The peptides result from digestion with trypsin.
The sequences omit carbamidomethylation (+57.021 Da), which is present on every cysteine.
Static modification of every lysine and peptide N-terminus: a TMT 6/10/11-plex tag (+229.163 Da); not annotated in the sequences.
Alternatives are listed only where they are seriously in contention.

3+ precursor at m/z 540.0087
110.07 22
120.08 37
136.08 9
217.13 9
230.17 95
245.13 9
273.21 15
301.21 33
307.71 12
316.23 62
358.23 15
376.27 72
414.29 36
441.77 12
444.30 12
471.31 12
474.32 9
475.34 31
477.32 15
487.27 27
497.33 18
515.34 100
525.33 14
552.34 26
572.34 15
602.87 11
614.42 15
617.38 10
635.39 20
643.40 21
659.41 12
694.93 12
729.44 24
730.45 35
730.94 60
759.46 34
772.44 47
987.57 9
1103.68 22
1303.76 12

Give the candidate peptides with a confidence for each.
ALTPFIDRVK 0.99

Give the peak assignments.
y1 = 376.27 | y2 = 475.34 | y3^2 = 316.23 | y7 = 1103.68 | y7^2 = 552.34 | y8^2 = 602.87 | y9^2 = 659.41 | b1 = 301.21 | b2 = 414.29 | b3 = 515.34 | b5 = 759.46 | b7 = 987.57 | b8^2 = 572.34 | y3-NH3 = 614.42 | y3-NH3^2 = 307.71 | y4-NH3 = 729.44 | b3-H2O = 497.33 | a1 = 273.21 | internal PF-CO = 217.13 | internal PF = 245.13 | F immonium = 120.08 | whole tag = 230.17

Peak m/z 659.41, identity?
The peak at m/z 659.41 is the ion y9^2, which here means the last 9 residues (LTPFIDRVK), charge 2+.

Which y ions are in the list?
y1, y2, y3, y7, y8 and y9.